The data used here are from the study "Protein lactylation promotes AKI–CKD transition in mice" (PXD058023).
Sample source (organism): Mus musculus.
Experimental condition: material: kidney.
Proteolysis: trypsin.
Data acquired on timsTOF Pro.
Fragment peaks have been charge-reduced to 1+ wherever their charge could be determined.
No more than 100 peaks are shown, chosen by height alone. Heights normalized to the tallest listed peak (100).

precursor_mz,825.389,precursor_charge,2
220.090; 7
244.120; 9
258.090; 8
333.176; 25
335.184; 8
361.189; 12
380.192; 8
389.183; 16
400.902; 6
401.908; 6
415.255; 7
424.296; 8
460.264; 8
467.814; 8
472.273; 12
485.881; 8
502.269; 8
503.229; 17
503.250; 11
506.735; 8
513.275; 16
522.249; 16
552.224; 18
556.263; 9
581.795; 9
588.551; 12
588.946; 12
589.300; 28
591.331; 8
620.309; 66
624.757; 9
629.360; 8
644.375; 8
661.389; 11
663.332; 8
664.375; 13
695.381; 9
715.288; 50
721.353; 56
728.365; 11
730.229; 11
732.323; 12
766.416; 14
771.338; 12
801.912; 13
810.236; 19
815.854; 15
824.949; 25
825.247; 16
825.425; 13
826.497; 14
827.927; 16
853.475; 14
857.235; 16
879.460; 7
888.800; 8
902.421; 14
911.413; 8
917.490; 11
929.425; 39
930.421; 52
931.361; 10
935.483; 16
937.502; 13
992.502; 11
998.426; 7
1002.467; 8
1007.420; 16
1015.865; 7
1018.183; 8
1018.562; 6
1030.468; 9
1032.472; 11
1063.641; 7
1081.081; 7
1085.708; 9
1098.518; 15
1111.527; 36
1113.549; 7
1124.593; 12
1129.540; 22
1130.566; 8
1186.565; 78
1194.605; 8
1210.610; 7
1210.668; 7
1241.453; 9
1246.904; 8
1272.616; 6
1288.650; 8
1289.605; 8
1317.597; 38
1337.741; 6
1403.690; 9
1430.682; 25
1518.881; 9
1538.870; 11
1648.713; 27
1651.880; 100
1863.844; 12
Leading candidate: FC[Carbamidomethyl]PFYK[hydroxyisobutyryl]TVGMLSN
Match confidence: high, 90%
PTMs: carbamidomethylation on C2 and hydroxyisobutyrylation on K6 | Chemical formula: C76H112N16O21S2 | Calculated mass: 1648.7629 Da | Share of listed intensity explained: 38% | From protein: V-type proton ATPase catalytic subunit A (Atp6v1a, P50516) | Residues: 531-543 | Species: Mus musculus | Specificity: one end was not made by the enzyme | Order taken from the database: F1-F4, S12-N13
Explained peaks: 1186.565 (b9) | 620.309 (y6) | 721.353 (y7) | 715.288 (b5) | 929.425 (b6) | 1317.597 (b10) | 1111.527 (b8-H2O) | 333.176 (y3) | 1430.682 (b11) | 1129.540 (b8) | 552.224 (b4) | 503.229 (y5-H2O) | 389.183 (internal TVGM) | 935.483 (y8) | 472.273 (internal K[hydroxyisobutyryl]TVG) | 556.263 (b8-H2O^2) | 1030.468 (b7) | 1002.467 (a7) | 506.735 (b7-H2O^2) | 663.332 (y11-NH3^2) | 1289.605 (a10) | 911.413 (b6-H2O) | 415.255 (internal K[hydroxyisobutyryl]TV) | 220.090 (y2)